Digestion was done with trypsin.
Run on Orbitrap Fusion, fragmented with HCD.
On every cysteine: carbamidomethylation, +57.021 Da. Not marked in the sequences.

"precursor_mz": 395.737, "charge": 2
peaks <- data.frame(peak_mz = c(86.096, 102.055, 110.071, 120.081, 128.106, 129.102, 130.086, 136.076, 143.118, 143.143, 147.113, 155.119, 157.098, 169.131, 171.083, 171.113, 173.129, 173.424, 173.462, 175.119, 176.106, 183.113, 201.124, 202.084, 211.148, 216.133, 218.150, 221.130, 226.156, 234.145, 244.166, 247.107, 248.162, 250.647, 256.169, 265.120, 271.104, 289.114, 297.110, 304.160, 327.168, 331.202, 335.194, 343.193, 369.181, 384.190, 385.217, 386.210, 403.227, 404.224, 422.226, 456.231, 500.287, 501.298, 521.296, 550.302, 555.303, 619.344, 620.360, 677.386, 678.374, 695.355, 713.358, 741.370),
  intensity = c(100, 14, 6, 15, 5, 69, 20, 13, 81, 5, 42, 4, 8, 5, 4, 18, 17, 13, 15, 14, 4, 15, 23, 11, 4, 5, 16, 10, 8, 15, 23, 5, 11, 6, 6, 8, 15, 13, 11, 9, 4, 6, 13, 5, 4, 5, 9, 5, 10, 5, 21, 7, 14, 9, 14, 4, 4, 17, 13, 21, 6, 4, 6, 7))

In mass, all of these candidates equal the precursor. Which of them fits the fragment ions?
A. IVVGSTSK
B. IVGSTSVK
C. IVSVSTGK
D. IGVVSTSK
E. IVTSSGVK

Option D. Matched b and y ions by option: 5 for A, 3 for B, 2 for C, 8 for D and 2 for E.

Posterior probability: 0.99
Peak annotations: imm. L/I at 86.096, a2 at 143.118, y1-H2O at 129.102, y1 at 147.113, y4 at 422.226, y7 at 677.386, y1-NH3 at 130.086, b2 at 171.113, y2 at 234.145, y5 at 521.296, y3 at 335.194, y6 at 620.360, internal GV at 157.098, internal GVV at 256.169, y2-H2O at 216.133